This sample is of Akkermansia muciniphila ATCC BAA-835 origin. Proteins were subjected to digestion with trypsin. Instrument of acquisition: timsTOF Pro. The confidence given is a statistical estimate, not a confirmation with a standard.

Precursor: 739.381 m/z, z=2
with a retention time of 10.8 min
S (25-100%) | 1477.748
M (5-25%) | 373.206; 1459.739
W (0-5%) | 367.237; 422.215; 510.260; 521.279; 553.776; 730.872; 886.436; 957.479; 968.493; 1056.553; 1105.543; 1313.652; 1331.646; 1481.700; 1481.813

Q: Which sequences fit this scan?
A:
#1 HGNLVATQFHPEK, 0.99

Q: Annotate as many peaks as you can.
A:
y3: 373.206
b4: 422.215
y4: 510.260
b5: 521.279
p-NH3^2: 730.872
y7: 886.436
y8: 957.479
b9: 968.493
y9: 1056.553
b10: 1105.543
b12-H2O: 1313.652
b12: 1331.646
p: 1477.748

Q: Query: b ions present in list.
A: b4, b5, b9, b10 and b12.

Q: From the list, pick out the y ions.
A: y3, y4, y7, y8 and y9.

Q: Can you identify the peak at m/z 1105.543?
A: Ion: b10. m/z: 1105.543. Corresponds to the first 10 residues (HGNLVATQFH), charge 1+.

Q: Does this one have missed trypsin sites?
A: Count: 0.